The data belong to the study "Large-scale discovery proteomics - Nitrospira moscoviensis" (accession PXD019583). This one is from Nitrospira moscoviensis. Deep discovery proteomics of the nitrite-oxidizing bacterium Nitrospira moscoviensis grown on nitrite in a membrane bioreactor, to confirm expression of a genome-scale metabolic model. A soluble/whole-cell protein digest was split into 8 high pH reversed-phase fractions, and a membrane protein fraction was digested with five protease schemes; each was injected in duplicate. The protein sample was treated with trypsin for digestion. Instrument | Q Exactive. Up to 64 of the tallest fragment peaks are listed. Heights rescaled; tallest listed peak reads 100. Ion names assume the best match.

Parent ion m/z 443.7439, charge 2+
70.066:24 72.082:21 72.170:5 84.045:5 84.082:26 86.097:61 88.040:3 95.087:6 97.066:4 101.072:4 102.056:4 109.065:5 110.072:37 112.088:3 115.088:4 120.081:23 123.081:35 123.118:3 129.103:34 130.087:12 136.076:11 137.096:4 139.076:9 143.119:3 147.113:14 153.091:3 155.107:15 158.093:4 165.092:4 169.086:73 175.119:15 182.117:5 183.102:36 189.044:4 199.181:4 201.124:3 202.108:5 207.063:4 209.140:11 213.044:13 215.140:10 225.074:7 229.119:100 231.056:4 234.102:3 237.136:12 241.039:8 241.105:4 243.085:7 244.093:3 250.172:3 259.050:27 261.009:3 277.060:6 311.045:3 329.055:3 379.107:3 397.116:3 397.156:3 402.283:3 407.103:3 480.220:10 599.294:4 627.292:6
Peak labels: y1 +K = 147.113, b2 +HV = 237.136, b4 +EN = 480.220, b5 +F = 627.292, y1-H2O = 129.103, y1-NH3 = 130.087, a2 = 209.140, a5 = 599.294, immonium V = 72.082, immonium E-H2O = 84.045, immonium K-NH3 = 84.082, immonium L/I = 86.097, immonium E = 102.056, immonium H = 110.072, immonium F = 120.081
Possible identities:
1) HVENFIK: 90%
Mods: none | Formula: C41H63N11O11 | Monoisotopic mass: 885.4709 Da | Mass error: +2.7 ppm | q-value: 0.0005 | Taxon: Nitrospira moscoviensis | Residues the ladder does not order: H1-V2, E3-N4